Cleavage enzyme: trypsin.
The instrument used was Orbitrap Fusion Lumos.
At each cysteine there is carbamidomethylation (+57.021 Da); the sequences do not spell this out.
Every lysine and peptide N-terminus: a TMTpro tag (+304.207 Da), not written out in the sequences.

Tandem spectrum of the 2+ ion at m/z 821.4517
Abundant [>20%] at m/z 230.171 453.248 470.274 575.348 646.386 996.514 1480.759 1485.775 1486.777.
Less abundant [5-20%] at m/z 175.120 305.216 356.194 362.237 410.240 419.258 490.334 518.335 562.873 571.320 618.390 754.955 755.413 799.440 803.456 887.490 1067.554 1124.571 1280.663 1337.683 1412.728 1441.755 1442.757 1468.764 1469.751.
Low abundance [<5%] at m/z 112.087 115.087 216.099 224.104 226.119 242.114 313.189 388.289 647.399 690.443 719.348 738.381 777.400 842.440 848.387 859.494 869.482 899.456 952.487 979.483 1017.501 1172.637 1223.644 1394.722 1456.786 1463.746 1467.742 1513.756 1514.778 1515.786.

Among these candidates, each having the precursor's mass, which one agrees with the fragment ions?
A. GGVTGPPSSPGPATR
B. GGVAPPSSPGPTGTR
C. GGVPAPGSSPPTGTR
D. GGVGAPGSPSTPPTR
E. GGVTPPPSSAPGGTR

The answer is D, GGVGAPGSPSTPPTR.

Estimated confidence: 99%
Assignments: 453.248 y4-NH3; 646.386 b5; 996.514 y10; 470.274 y4; 575.348 b4; 1124.571 y12; 755.413 y7; 618.390 a5; 490.334 a3; 419.258 b2; 175.120 y1; 887.490 b8; 1067.554 y11; 305.216 cleaved tag; 1280.663 y14; 362.237 b1; 356.194 y3-NH3; 571.320 y5; 979.483 y10-NH3; 1223.644 y13; 738.381 y7-NH3; 226.119 int(GAP); 899.456 y9; 842.440 y8; 242.114 int(PGS); 859.494 a8; 112.087 imm. R-NH3; 869.482 b8-H2O; 1172.637 b11; 224.104 int(PGS-H2O)